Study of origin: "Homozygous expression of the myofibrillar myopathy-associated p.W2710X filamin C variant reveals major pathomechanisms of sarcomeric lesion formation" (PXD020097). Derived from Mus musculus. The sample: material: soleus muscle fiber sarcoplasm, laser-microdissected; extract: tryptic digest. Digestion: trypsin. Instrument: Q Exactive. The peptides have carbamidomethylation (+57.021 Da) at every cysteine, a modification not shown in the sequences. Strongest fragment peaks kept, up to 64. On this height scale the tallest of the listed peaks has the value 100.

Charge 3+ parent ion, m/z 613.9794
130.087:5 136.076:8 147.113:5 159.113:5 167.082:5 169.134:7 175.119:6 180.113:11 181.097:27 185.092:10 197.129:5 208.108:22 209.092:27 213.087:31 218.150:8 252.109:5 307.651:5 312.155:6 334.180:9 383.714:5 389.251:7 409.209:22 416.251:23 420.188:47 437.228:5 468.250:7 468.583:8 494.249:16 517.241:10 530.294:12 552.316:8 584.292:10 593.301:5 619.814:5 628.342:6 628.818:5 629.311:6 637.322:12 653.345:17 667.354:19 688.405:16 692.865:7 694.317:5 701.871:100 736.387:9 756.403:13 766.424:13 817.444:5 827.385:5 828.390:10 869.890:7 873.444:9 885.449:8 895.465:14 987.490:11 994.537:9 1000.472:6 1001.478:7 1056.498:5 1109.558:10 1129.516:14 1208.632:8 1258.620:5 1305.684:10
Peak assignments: 130.09 [y1-NH3]; 147.11 [y1]; 169.13 [PV-CO internal]; 185.09 [PD-CO internal]; 197.13 [PV internal]; 208.11 [b2-H2O]; 209.09 [b2-NH3]; 213.09 [PD internal]; 218.15 [y2]; 252.11 [HN internal]; 312.16 [PVD internal]; 334.18 [y6++]; 383.71 [y7++]; 409.21 [DPPV internal]; 416.25 [y4]; 420.19 [b4-H2O]; 517.24 [b5-H2O]; 530.29 [y5]; 637.32 [PPVDVE internal]; 653.35 [y12++]; 667.35 [y6]; 692.87 [y13-H2O++]; 701.87 [y13++]; 766.42 [y7]; 828.39 [b8-H2O]; 895.47 [y8]; 994.54 [y9]; 1056.50 [b10-H2O]; 1109.56 [y10]; 1208.63 [y11]; 1305.68 [y12]
Top hit: QPPDPPVDVEVHNPTAK (0.99)
Chemical formula: C81H126N22O27 | Theoretical neutral mass: 1838.9163 Da | Matched intensity: 64% | Bond coverage: 12 of 16 | Protein match: Titin (Ttn, A2ASS6) | Position in protein: 16367-16383 | Species: Mus musculus | Observed mass: 1838.916 Da | Stretches of unproven order: Q1-D4, P14-T15
Probable co-eluting peptide: VSCAYKEDEGFYTIR, charge 3, m/z 613.28; its peaks: 175.12 [y1]; 389.25 [y3]; 552.32 [y4]; 756.40 [y6]; 885.45 [y7]; 1000.47 [y8]; 1129.52 [y9]